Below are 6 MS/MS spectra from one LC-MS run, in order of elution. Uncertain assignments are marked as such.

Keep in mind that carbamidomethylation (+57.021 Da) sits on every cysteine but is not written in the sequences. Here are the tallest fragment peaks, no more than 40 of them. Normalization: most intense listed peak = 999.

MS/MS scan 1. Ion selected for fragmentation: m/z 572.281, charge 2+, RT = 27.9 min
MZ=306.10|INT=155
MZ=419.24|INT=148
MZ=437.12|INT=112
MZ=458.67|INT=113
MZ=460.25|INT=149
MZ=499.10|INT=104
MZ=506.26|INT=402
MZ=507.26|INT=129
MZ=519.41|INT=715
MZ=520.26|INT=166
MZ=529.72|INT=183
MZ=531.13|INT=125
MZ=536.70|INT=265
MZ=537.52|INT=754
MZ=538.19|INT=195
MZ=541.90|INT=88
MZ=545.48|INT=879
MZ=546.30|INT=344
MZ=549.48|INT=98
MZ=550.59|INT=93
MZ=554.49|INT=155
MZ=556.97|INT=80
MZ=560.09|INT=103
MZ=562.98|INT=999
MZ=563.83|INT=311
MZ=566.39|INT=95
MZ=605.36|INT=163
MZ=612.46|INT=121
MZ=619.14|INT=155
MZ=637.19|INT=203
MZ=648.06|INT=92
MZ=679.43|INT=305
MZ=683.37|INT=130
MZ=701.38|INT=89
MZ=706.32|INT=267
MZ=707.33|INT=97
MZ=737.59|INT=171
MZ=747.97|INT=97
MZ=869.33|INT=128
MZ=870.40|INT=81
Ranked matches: {"GSEYTVSLMR picked at isotope +1": "confident, 99%"}
Modified residues: none; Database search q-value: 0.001; Precursor neutral mass: 1142.547 Da (M+1 peak)
Ions assigned:
306.10: y2
419.24: y3
506.26: y4
605.36: y5
706.32: y6
869.33: y7
437.12: b4
538.19: b5
637.19: b6
619.14: b6-H2O
562.98: precursor-H2O^2+
507.26: y4 isotope
707.33: y6 isotope
870.40: y7 isotope

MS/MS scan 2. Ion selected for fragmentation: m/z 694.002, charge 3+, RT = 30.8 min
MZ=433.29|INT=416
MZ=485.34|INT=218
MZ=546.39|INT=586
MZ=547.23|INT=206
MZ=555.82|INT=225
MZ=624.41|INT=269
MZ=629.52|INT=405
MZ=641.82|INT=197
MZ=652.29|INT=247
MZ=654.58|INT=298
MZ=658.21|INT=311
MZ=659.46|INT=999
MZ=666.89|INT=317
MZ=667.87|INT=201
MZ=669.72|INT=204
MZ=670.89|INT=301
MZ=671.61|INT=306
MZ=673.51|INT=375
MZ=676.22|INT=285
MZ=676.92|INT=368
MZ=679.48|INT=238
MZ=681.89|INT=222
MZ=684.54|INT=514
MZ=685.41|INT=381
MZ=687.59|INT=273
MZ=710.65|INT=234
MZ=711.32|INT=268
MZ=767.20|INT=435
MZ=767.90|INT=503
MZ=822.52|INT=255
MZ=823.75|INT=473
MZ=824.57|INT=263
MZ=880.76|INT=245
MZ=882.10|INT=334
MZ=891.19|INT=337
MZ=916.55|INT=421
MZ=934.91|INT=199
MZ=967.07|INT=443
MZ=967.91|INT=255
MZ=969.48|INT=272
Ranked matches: {"RYMAENDTEFYIINATK picked at isotope +1": "confident, 99%"}
Modified residues: none; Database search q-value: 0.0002; Precursor neutral mass: 2078.984 Da (M+1 peak)
Ions assigned:
433.29: y4
546.39: y5
659.46: y6
822.52: y7
969.48: y8
485.34: y8^2+
658.21: y11^2+
555.82: b9^2+
629.52: b10^2+
710.65: b11^2+
767.20: b12^2+
823.75: b13^2+
916.55: b15^2+
967.07: b16^2+
880.76: y15^2+ or b14^2+
547.23: y5 isotope

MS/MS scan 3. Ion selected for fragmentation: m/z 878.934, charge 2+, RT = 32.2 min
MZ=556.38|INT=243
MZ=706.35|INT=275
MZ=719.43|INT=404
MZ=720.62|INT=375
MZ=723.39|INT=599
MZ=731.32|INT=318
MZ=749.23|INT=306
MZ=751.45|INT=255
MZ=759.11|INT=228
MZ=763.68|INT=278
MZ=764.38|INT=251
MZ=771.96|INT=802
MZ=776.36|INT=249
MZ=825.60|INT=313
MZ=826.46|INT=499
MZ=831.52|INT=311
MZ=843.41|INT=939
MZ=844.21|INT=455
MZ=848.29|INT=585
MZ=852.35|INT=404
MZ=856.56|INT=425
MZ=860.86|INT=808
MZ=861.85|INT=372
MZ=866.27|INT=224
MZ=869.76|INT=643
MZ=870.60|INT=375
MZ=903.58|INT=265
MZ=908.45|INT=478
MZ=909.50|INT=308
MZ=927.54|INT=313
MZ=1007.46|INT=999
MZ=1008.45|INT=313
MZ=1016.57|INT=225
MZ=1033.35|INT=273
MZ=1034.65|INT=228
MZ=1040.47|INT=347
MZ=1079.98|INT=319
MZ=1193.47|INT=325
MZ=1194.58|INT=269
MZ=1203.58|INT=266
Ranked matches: {"NVYADSVVNAYINGEK picked at isotope +1": "fairly confident, 90%"}
Modified residues: none; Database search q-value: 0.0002; Precursor neutral mass: 1755.853 Da (M+1 peak)
Ions assigned:
723.39: y6
908.45: y8
1007.46: y9
1193.47: y11
771.96: y14^2+
749.23: b7
848.29: b8
1033.35: b10
706.35: y6-NH3
776.36: y7-H2O
731.32: b7-H2O
1016.57: b10-NH3
869.76: precursor-H2O^2+
909.50: y8 isotope
1008.45: y9 isotope
1194.58: y11 isotope

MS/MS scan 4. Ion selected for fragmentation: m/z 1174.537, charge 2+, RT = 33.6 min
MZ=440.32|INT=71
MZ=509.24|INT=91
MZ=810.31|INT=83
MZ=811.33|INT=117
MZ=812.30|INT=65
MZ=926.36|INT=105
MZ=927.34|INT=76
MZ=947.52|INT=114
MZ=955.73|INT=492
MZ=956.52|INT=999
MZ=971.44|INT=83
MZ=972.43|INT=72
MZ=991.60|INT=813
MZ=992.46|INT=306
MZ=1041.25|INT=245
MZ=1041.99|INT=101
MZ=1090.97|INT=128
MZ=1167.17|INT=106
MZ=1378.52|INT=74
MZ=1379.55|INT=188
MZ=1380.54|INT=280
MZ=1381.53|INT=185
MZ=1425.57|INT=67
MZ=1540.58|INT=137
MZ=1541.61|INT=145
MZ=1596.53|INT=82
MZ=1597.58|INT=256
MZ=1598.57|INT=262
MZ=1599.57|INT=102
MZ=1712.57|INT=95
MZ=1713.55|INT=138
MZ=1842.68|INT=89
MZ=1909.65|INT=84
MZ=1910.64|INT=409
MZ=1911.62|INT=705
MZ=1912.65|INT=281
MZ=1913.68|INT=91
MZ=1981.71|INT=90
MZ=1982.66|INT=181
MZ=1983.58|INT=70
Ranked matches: {"GLVVAPTNGCPN[+0.9840]LEDWDGNYR": "tentative, 40%", "GLVVAPTNGCPNLEDWDGN[+0.9840]YR": "doubtful, 15%", "GLVVAPTN[+0.9840]GCPNLEDWDGNYR": "doubtful, 5%"}
Precursor neutral mass: 2347.059 Da
Ions assigned, taking the likeliest candidate:
509.24: y4
810.31: y6
1379.55: y11
1596.53: y13
440.32: b5

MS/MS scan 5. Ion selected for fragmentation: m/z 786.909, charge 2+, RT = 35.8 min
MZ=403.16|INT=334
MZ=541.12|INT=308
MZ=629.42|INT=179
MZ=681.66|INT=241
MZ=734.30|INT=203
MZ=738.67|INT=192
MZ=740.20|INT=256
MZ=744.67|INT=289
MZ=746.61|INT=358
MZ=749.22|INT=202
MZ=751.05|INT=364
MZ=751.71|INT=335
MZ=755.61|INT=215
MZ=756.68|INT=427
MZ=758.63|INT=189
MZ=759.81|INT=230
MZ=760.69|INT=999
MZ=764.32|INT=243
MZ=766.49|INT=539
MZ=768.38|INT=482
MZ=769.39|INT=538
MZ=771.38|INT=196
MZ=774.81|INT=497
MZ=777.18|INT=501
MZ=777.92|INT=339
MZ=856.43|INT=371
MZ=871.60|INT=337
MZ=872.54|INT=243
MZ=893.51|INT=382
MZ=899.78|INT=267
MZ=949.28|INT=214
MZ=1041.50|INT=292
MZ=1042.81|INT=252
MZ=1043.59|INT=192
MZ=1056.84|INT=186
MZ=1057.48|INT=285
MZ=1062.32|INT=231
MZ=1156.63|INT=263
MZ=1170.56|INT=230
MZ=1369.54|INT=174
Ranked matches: {"SAEEN[+0.9840]GIELIIGAAGK": "leaning, 70%"}
Precursor neutral mass: 1571.803 Da
Ions assigned:
403.16: y5
629.42: y7
871.60: y9
1041.50: y11
1156.63: y12
1057.48: b10
1170.56: b11
1369.54: b14
777.92: precursor-H2O^2+
872.54: y9 isotope

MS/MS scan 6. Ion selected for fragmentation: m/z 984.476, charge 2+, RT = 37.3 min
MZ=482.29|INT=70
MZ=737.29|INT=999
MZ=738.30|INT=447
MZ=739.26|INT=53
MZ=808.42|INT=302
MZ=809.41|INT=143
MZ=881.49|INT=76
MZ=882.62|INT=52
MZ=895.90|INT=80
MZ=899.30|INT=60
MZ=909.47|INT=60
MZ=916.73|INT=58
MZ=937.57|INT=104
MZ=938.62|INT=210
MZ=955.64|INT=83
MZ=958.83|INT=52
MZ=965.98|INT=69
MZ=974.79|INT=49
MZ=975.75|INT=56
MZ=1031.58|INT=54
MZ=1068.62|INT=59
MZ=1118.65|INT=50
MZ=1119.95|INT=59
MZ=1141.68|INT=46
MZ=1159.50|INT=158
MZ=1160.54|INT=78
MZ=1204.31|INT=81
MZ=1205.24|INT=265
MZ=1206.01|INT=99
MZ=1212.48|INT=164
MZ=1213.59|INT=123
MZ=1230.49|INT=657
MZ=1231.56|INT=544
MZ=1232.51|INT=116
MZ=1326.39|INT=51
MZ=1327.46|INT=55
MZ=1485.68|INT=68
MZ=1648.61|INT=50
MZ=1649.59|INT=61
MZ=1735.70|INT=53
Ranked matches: {"SLDVLIEEMEAPGTYSGR picked at isotope +1": "confident, 99%"}
Modified residues: none; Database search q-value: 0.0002; Precursor neutral mass: 1966.937 Da (M+1 peak)
Ions assigned:
482.29: y4
737.29: y7
808.42: y8
937.57: y9
1068.62: y10
1326.39: y12
899.30: b8
1159.50: b10
1230.49: b11
1327.46: b12
1485.68: b14
1648.61: b15
1735.70: b16
881.49: b8-H2O
1141.68: b10-H2O
1212.48: b11-H2O
974.79: precursor-H2O^2+
738.30: y7 isotope
809.41: y8 isotope
882.62: b8-H2O isotope
1160.54: b10 isotope
1213.59: b11-H2O isotope
1231.56: b11 isotope
1649.59: b15 isotope

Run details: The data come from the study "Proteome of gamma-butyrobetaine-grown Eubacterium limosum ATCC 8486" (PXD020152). Source organism: Eubacterium limosum. Sample conditions: strain: ATCC 8486; genome: CP019962.1; material: cells; treatment: gamma-butyrobetaine as growth substrate; dose: 50 mM; medium: defined anaerobic low salt medium. The peptides come from proteins digested with trypsin. Measured on Orbitrap Fusion. Low-resolution MS/MS; allow 0.5 m/z on fragment masses.